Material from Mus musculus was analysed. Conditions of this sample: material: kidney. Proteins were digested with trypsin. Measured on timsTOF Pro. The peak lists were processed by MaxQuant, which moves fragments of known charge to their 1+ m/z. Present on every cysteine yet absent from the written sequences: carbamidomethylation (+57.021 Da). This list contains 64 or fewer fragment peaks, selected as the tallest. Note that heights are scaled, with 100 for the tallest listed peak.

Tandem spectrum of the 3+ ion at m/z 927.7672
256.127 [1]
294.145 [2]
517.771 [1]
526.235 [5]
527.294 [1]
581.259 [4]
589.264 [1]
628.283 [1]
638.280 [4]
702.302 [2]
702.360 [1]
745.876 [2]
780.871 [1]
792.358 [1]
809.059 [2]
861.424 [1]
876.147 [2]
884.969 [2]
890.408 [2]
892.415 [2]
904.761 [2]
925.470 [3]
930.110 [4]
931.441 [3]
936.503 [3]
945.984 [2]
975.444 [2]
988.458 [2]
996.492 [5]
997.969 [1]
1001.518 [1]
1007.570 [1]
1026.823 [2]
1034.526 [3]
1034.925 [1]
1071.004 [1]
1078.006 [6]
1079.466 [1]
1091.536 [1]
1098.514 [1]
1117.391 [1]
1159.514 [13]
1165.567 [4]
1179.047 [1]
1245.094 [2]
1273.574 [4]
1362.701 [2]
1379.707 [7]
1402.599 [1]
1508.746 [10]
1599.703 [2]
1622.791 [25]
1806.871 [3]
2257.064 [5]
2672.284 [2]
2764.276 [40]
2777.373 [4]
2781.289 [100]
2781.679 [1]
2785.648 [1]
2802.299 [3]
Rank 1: ILYHSSFSVMK(+86.04)ENPSANYTTMM(+15.99)K (medium, 70%); alternatively ILYHSSFSVMK(+86.04)ENPSANYTTM(+15.99)MK (very low, 20%)
The site of the modification is ambiguous.
Protein match: Sulfotransferase 1 family member D1 (Sult1d1, Q3UZZ6); Organism: Mus musculus
Assigned peaks (first sequence): 294.15 [y_2 +M(+15.99)K]; 526.24 [y_4 +TM]; 975.44 [y_8]; 1159.51 [y_10 +PS]; 1273.57 [y_11 +N]; 1402.60 [y_12 +E]; 527.29 [b_4]; 1034.53 [b_9]; 517.77 [b_9²⁺]; 1165.57 [b_10 +M]; 1379.71 [b_11 +K(+86.04)]; 1508.75 [b_12 +E]; 1622.79 [b_13 +N]; 1806.87 [b_15 +PS]; 996.49 [b_17²⁺ +AN]; 1078.01 [b_18²⁺ +Y]; 1179.05 [b_20²⁺ +TT]; 628.28 [y_11-H2O²⁺]; 1599.70 [y_13-NH3]; 1362.70 [b_11-NH3]; 745.88 [b_12-H2O²⁺]; 2781.29 [prec]; 256.13 [PSA internal]; 589.26 [MK(+86.04)EN internal]